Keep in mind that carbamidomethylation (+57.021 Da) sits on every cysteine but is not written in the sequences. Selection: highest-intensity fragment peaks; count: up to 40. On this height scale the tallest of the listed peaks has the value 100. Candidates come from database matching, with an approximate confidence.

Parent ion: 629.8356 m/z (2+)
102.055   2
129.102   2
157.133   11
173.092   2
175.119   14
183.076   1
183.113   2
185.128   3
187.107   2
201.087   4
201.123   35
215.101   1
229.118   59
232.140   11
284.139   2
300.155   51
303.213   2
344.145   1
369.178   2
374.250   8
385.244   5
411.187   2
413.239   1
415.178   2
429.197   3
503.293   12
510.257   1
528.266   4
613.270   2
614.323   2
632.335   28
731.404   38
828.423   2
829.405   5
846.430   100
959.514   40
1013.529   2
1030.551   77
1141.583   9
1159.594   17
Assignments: 102.055 is E immonium; 157.133 is int. AI-CO; 173.092 is int. EA-CO; 175.119 is y1+; 183.076 is int. EA-H2O; 185.128 is int. AI; 187.107 is int. DV-CO; 201.087 is int. EA; 201.123 is a2+; 215.101 is int. DV; 229.118 is b2+; 300.155 is b3+; 303.213 is y2+; 344.145 is int. DVE; 374.250 is y3+; 385.244 is a4+; 413.239 is b4+; 429.197 is int. EAID; 503.293 is y4+; 510.257 is b5-H2O+; 528.266 is b5+; 614.323 is y5-H2O+; 632.335 is y5+; 731.404 is y6+; 828.423 is y7-H2O+; 829.405 is y7-NH3+; 846.430 is y7+; 959.514 is y8+; 1013.529 is y9-NH3+; 1030.551 is y9+; 1141.583 is y10-H2O+; 1159.594 is y10+
Rank 1: VEAIDVEEAKR (confidence 99%)
PTMs: none | Formula: C53H91N15O20 | Calculated mass: 1257.6565 Da | Precursor error: +0.1 ppm | Explained intensity: 96% | Backbone bonds with an ion: 10 of 10 | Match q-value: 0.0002 | Measured neutral mass: 1257.657 Da | Order not shown by the fragments: none

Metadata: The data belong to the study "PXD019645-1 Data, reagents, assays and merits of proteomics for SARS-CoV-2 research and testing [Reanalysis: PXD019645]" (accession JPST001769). Cleaved with trypsin. Instrument = Orbitrap Fusion Lumos.